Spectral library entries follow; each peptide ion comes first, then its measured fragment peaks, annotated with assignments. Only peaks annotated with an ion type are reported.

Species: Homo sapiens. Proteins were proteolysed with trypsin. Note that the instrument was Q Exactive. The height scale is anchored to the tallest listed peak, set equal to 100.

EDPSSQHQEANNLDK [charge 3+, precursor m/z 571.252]
129.101	85	y1-H2O+
130.086	51	y1-NH3+
147.112	78	y1+
217.082	35	a2+
227.066	46	b2-H2O+
245.076	11	b2+
262.139	53	y2+
375.225	11	y3+
457.223	10	y8-H2O++
489.900	17	y13+++
534.754	24	y9++
537.239	16	PSSQH internal
590.274	17	y10-NH3++
642.303	29	y11++
674.344	36	y6+
677.305	43	y12-NH3++
685.815	100	y12++
734.342	25	y13++
803.385	50	y7+
931.446	40	y8+
Confidence: good

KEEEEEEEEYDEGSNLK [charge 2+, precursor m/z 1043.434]
129.102	100	y1-H2O+
147.113	16	y1+
240.133	36	b2-H2O+
245.076	8	DE internal
258.143	13	b2+
259.092	42	EE internal
260.196	10	y2+
374.239	10	y3+
388.134	36	EEE internal
461.270	10	y4+
498.218	20	b4-H2O+
518.293	80	y5+
627.263	17	b5-H2O+
647.333	75	y6+
762.357	47	y7+
925.425	50	y8+
Confidence: good